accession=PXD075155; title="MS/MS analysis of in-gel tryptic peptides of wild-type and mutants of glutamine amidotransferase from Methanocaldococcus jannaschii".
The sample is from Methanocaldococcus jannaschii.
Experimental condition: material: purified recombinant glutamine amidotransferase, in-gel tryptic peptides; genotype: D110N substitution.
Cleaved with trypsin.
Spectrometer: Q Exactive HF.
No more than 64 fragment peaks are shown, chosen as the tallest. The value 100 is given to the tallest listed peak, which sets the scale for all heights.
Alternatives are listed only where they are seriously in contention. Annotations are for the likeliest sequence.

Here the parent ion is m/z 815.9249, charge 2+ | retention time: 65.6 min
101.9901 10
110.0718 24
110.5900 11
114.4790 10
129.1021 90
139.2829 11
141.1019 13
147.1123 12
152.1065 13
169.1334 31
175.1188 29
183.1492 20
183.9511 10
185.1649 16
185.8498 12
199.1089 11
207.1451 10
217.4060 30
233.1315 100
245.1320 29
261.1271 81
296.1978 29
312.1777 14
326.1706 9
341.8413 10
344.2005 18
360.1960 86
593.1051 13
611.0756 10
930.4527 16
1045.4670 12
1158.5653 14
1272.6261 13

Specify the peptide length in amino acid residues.
Length: 14 residues.

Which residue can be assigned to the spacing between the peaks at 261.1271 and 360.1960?
The observed gap, 99.0689, agrees with the residue mass of valine (V), 99.0684.

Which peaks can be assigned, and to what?
175.1188 -> y1 +R | 312.1777 -> y2 +H | 930.4527 -> y8 | 1158.5653 -> y10 +LD | 261.1271 -> b2 +M(+15.99)I | 360.1960 -> b3 +V | 296.1978 -> b3-CH4SO | 233.1315 -> a2 | 110.0718 -> immonium H

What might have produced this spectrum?
M(+15.99)IVILDNGGQYVHR (very strong, 99%)

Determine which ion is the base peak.
m/z 233.1315 is assigned as a2, that is, the first 2 residues (MI), charge 1+, minus CO.

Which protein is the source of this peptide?
GMP synthase [glutamine-hydrolyzing] subunit A (guaAA, Q58970), residues 1 to 14.